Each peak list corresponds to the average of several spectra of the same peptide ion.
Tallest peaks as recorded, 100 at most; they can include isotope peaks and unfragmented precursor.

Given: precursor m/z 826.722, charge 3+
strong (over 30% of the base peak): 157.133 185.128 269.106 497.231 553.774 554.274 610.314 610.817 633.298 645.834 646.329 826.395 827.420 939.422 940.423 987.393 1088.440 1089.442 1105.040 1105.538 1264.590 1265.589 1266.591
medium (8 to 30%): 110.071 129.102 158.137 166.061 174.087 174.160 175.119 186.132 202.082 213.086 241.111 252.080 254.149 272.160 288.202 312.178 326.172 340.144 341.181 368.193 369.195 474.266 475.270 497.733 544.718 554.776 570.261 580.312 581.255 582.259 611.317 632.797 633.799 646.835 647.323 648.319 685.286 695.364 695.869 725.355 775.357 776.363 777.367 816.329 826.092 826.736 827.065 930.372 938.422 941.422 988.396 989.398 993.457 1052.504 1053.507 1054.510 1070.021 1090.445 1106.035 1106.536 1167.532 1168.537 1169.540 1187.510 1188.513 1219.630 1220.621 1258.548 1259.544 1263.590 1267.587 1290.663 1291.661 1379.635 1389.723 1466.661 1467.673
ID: MHAEGRPVDILAVTGN[Deamidated]MDEEHR
Estimated confidence: confident
Calculated monoisotopic mass: 2477.1427 Da
Matched intensity: 31%
What each peak is:
175.119  y1
312.178  y2
570.261  y4
685.286  y5
816.329  y6
269.106  b2
340.144  b3
993.457  b9
497.231  b9++
553.774  b10++
1219.630  b11
610.314  b11++
1290.663  b12
645.834  b12++
1389.723  b13
695.364  b13++
241.111  a2
254.149  int. AVT-H2O
272.160  int. AVT
110.071  immonium H
497.733  b9++ 13C
554.274  b10++ 13C
554.776  b10++ 13C2
610.817  b11++ 13C
611.317  b11++ 13C2
646.329  b12++ 13C
646.835  b12++ 13C2
695.869  b13++ 13C
1220.621  b11 13C
1291.661  b12 13C

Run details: This one is from Escherichia coli. MS/MS fragmentation: HCD.